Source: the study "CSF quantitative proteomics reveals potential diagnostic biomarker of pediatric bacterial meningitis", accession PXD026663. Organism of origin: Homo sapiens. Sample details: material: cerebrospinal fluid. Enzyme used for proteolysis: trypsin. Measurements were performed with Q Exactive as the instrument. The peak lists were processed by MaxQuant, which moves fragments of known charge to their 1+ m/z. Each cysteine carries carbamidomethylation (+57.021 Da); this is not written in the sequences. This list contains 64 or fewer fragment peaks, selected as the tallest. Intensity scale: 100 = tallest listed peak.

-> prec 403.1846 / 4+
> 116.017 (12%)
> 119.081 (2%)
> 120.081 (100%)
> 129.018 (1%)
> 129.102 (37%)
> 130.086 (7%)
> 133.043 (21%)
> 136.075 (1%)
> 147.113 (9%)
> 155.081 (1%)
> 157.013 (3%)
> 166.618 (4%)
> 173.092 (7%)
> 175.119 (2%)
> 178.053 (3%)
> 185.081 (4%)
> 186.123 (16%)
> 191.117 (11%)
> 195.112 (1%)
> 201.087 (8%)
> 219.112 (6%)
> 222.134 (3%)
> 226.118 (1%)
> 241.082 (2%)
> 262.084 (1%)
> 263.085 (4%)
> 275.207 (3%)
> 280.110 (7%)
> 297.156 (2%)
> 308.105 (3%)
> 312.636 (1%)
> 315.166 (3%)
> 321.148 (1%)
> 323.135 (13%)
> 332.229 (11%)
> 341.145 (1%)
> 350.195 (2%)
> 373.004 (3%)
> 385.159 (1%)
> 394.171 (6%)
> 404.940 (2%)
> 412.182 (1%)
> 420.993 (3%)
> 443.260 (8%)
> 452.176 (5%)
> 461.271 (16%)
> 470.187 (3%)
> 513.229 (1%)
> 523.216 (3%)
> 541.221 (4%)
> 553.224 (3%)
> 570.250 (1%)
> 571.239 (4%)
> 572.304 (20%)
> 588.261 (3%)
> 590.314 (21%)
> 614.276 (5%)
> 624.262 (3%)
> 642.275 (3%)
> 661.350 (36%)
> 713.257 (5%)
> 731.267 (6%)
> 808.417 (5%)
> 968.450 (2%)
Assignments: [(120.081, "imm F"), (129.102, "y1-H2O"), (130.086, "y1-NH3"), (133.043, "imm C(cam)"), (147.113, "y1"), (166.618, "y3^2"), (173.092, "int. AE-CO"), (186.123, "int. GK"), (191.117, "int. FA-CO"), (201.087, "int. AE"), (219.112, "int. FA"), (222.134, "y4-H2O^2"), (262.084, "int. TC"), (275.207, "y2"), (280.110, "int. CF-CO"), (297.156, "int. EGK-H2O"), (308.105, "int. CF"), (312.636, "b6-H2O^2"), (315.166, "int. EGK"), (332.229, "y3"), (341.145, "int. D(-h2o)DK"), (394.171, "b4-H2O"), (412.182, "b4"), (443.260, "y4-H2O"), (461.271, "y4"), (470.187, "int. D(-h2o)DKE"), (513.229, "a5"), (523.216, "b5-H2O"), (541.221, "b5"), (572.304, "y5-H2O"), (590.314, "y5"), (614.276, "a6"), (624.262, "b6-H2O"), (642.275, "b6"), (661.350, "y6"), (808.417, "y7"), (968.450, "y8")]
Putative peptide: AD(-h2o)DKETCFAEEGKK - 40% / ADD(-h2o)KETCFAEEGKK - 40%
Too few site-determining ions to place the modification firmly.